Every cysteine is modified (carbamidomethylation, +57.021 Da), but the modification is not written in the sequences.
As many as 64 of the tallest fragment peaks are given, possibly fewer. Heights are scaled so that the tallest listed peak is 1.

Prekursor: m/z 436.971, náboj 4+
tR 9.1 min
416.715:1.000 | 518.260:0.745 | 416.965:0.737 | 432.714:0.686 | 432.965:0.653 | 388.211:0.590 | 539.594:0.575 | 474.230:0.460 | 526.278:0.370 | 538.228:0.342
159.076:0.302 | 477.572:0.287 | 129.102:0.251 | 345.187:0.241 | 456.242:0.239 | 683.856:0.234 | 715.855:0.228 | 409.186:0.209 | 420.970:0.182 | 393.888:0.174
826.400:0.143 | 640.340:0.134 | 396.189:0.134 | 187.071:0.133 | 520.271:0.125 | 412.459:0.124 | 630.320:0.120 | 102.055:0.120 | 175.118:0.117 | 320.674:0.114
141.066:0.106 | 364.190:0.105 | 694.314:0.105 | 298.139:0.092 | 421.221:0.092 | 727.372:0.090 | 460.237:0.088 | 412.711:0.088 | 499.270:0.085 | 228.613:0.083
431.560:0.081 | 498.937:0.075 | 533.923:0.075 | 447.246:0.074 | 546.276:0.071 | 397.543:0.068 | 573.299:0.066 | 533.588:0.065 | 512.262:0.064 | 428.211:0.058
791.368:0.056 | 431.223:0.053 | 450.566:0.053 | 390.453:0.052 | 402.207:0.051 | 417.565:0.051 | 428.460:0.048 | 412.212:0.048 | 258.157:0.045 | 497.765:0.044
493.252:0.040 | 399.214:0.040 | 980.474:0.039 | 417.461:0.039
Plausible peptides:
- KGEPEREKPGVESM[+15.9949]R, probability 99%
Modifications: oxidation on M14
Protein match: Nck-associated protein 1 (NCKAP1, Q9Y2A7)
Protein positions: 652-666
Protein's organism: Homo sapiens
Ion assignments: y(1) (175.12) | y(3) (409.19) | y(4) (538.23) | y(6) (694.31) | y(7) (791.37) | y(7)^2+ (396.19) | y(8)^2+ (460.24) | y(10)^3+ (402.21) | y(12)^2+ (715.86) | y(12)^3+ (477.57) | y(14)^3+ (539.59) | b(7) (826.40) | b(9)^2+ (526.28) | y(2)-64 (258.16) | y(3)-64 (345.19) | y(4)-64 (474.23) | y(5)-64 (573.30) | y(6)-64 (630.32) | y(7)-64 (727.37) | y(7)-64^2+ (364.19) | y(12)-64^2+ (683.86) | b(3)-17 (298.14) | b(10)-17^2+ (546.28) | p-64^4+ (420.97) | p-17^4+ (432.71) | PEREK internal (640.34) | imm E (102.06) | p-64^4+ isotope (421.22) | p-17^4+ isotope (432.97)

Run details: The sample was sourced from Homo sapiens. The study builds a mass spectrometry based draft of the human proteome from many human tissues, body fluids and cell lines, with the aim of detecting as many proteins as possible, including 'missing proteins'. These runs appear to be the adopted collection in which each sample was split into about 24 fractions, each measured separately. Digestion was done with trypsin. Acquired with HCD fragmentation.